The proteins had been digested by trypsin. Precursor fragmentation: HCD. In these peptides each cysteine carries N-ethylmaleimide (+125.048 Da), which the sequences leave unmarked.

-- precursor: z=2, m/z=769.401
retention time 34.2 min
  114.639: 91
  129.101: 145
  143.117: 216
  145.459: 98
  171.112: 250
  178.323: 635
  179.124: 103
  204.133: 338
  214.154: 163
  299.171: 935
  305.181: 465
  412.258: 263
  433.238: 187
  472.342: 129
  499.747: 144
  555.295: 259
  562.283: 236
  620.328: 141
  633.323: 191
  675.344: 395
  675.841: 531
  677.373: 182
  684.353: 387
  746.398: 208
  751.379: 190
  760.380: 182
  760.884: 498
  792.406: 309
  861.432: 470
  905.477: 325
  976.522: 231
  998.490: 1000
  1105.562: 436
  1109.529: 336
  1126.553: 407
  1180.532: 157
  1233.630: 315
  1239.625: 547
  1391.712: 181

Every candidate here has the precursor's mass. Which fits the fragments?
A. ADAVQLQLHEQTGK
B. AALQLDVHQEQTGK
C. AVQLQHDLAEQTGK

C; AVQLQHDLAEQTGK. Matched fragment ions of the b and y series: 8 for A, 8 for B and 23 for C.

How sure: very high
Peak annotations: 204.133: y2, 305.181: y3, 433.238: y4, 562.283: y5, 633.323: y6, 746.398: y7, 861.432: y8, 998.490: y9, 499.747: y9(2+), 1126.553: y10, 1239.625: y11, 620.328: y11(2+), 684.353: y12(2+), 171.112: b2, 299.171: b3, 412.258: b4, 677.373: b6, 792.406: b7, 905.477: b8, 976.522: b9, 1105.562: b10, 1233.630: b11, 1391.712: b13, 129.101: y1-H2O, 1109.529: y10-NH3, 675.344: y12-H2O(2+), 675.841: y12-NH3(2+), 143.117: a2, 760.884: precursor-NH3(2+)